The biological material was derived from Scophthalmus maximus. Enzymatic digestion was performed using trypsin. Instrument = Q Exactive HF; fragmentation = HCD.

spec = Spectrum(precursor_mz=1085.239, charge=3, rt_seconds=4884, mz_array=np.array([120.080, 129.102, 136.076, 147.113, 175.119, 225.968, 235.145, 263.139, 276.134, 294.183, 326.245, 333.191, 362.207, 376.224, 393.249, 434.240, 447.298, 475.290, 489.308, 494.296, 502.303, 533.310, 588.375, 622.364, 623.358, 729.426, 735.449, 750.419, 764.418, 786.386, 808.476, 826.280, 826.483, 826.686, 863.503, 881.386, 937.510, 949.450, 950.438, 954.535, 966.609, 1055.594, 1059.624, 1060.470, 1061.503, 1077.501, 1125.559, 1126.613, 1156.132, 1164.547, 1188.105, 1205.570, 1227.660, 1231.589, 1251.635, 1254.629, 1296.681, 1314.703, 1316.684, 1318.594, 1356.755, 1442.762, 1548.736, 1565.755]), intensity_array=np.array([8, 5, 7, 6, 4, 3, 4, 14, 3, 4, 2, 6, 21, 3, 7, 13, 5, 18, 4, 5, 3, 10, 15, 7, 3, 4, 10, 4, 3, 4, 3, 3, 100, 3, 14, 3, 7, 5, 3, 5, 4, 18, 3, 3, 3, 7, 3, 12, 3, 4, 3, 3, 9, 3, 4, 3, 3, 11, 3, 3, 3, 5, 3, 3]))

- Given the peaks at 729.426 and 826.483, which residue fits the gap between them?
  The peaks are 97.057 apart, matching proline (P) with residue mass 97.053.

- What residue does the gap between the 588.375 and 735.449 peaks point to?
  gap=147.074; residue=phenylalanine (F); residue mass=147.068

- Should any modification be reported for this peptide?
  Yes. On the peptide: carbamidomethylation on C13.

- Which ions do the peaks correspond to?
  120.08: imm(F)
129.10: y1-H2O
136.08: imm(Y)
147.11: y1
235.15: a2
263.14: b2
276.13: int. FQ
294.18: int. PPV
326.25: int. VIL
333.19: y2
362.21: b3
393.25: int. PPVV
434.24: y3
447.30: a4
475.29: b4
494.30: int. PPVVT
502.30: int. ILFQ
533.31: y4
588.38: b5
729.43: y6
735.45: b6
808.48: y7-H2O
826.48: y7
863.50: b7
937.51: y8-NH3
954.54: y8
1055.59: y9
1059.62: b9
1126.61: y10
1227.66: y11
1251.64: y22-NH3²⁺
1296.68: y12-H2O
1314.70: y12
1442.76: y13

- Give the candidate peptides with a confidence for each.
  YVVILFQPVTLTC[Carbamidomethyl]NYQSTATQPPVVTWK (prob. 99%)

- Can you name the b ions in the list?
  b2, b3, b4, b5, b6, b7 and b9.